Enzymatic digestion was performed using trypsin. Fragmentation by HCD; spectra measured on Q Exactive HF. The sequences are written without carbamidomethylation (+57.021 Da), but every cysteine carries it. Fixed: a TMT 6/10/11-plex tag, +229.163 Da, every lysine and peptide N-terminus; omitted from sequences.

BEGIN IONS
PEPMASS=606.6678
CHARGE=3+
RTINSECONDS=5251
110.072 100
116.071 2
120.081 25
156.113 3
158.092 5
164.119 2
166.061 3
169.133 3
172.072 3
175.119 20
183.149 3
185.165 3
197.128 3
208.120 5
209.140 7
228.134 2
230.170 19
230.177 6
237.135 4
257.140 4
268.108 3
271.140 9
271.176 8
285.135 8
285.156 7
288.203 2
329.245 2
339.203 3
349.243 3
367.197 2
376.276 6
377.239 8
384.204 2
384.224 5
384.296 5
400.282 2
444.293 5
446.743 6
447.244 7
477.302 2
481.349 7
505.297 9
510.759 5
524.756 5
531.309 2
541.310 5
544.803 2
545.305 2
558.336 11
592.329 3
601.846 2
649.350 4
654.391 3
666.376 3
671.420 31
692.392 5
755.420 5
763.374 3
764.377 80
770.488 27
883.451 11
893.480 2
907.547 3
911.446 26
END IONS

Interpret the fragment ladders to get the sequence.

The neutral mass calculated from the precursor m/z 606.6678 and charge 3+ is 1816.982 Da.

From a start of water plus a proton (19.018), the y ions read from the C-terminal end:
y1 175.119: +156.101 = R
y2 288.203: +113.084 = L/I
y? 444.293: +156.090 = a gap that could be R, or G + V
y? 558.336: +114.043 = N
y? 671.420: +113.084 = L/I
y? 770.488: +99.068 = V
y? 907.547: +137.059 = H
What remains between the final y ion and the whole peptide (MH+)? 910.44 = unidentified residues

Stepping through the b ions from the N-terminus, beginning from a proton (1.007):
b1 377.239: +376.232 = F with the terminal +229.16
b2 505.297: +128.058 = Q
b3 592.329: +87.032 = S
b4 649.350: +57.021 = G
b5 764.377: +115.027 = D
b6 911.446: +147.069 = F

From these steps alone: FQSGDFHVLN[156.090]LR. L stands for leucine or isoleucine, which have the same mass.

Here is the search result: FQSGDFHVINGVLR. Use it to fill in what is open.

GV weighs 156.090, for the gap of 156.090.
Its calculated mass is 1816.979 Da, and the precursor gives 1816.982.

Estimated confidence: 0.99
Peak assignments:
- 110.072: immonium H
- 120.081: immonium F
- 158.092: y1-NH3
- 172.072: int(NG)
- 175.119: y1
- 209.140: int(HV-CO)
- 228.134: int(IN)
- 230.170: cleaved tag
- 237.135: int(HV)
- 257.140: int(FH-CO)
- 271.140: int(NGV)
- 271.176: y2-NH3
- 285.135: int(FH)
- 285.156: int(ING)
- 288.203: y2
- 349.243: a1
- 377.239: b1
- 384.204: int(FHV)
- 384.224: int(VING)
- 444.293: y4
- 477.302: a2
- 505.297: b2
- 524.756: b7++
- 541.310: y5-NH3
- 558.336: y5
- 592.329: b3
- 649.350: b4
- 654.391: y6-NH3
- 671.420: y6
- 764.377: b5
- 770.488: y7
- 883.451: a6
- 907.547: y8
- 911.446: b6